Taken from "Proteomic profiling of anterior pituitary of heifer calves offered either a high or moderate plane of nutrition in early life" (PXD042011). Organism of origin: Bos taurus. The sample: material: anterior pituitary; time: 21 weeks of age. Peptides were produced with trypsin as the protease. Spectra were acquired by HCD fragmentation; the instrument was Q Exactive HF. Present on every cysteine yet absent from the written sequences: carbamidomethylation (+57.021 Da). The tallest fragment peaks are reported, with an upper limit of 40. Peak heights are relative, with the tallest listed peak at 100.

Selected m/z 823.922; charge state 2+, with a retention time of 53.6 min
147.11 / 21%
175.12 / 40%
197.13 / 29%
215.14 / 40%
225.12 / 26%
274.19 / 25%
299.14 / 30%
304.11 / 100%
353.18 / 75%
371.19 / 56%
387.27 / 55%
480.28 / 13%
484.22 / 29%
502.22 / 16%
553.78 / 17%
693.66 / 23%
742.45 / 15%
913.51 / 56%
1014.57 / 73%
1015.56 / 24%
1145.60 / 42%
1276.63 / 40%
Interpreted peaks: 175.12 [y1+ +R]; 274.19 [y2+ +V]; 387.27 [y3+ +L]; 742.45 [y6+ +QQV]; 913.51 [y8+ +GN]; 1014.57 [y9+ +T]; 1145.60 [y10+ +M]; 1276.63 [y11+ +M]; 371.19 [b3+ +EIQ]; 502.22 [b4+ +M]; 225.12 [b2-H2O+]; 353.18 [b3-H2O+]; 484.22 [b4-H2O+]; 215.14 [a2+]
Rank 1: EIQMMTGNQQVLVR (secure, 99%)
Calculated mass: 1645.8280 Da
Matched intensity: 70%
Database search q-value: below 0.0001
Organism: Bos taurus
Measured neutral mass: 1645.829 Da